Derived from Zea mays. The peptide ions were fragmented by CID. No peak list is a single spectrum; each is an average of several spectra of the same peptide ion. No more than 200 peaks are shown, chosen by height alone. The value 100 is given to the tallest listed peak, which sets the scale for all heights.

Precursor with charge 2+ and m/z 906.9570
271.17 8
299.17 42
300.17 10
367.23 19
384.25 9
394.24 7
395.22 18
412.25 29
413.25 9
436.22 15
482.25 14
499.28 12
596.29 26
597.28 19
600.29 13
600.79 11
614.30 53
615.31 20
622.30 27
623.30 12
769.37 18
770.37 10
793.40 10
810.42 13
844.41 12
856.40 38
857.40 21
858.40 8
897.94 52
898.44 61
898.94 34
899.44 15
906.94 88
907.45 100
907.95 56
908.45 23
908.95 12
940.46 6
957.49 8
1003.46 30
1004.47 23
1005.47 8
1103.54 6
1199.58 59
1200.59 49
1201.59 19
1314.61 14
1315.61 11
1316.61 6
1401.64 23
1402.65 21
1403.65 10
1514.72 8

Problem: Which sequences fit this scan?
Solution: QGLISDPVFSFWFNR - 99%

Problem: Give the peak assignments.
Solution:
907.45 precursor^2+ isotope
906.94 precursor^2+
898.44 precursor-H2O^2+ isotope
1199.58 y9
907.95 precursor^2+ 2nd isotope
614.30 b6
897.94 precursor-H2O^2+
1200.59 y9 isotope
299.17 b3
856.40 y6
898.94 precursor-H2O^2+ 2nd isotope
1003.46 y7
412.25 b4
622.30 y4
596.29 b6-H2O
908.45 precursor^2+ 3rd isotope
1401.64 y11
1004.47 y7 isotope
1402.65 y11 isotope
857.40 y6 isotope
615.31 b6 isotope
1201.59 y9 2nd isotope
597.28 b6-NH3
769.37 y5
395.22 b4-NH3
436.22 y3
899.44 precursor-H2O^2+ 3rd isotope
1314.61 y10
482.25 b5-NH3
600.29 y9^2+
810.42 b8
623.30 y4 isotope
499.28 b5
1315.61 y10 isotope
600.79 y9^2+ isotope
1403.65 y11 2nd isotope
770.37 y5 isotope
300.17 b3 isotope
793.40 b8-NH3
384.25 a4
413.25 b4 isotope
1005.47 y7 2nd isotope
271.17 a3
957.49 b9
1514.72 y12
858.40 y6 2nd isotope
394.24 b4-H2O
940.46 b9-NH3
1316.61 y10 2nd isotope

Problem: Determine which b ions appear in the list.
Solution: b3, b4, b5, b6, b8 and b9.

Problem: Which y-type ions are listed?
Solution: y3, y4, y5, y6, y7, y9, y10, y11 and y12.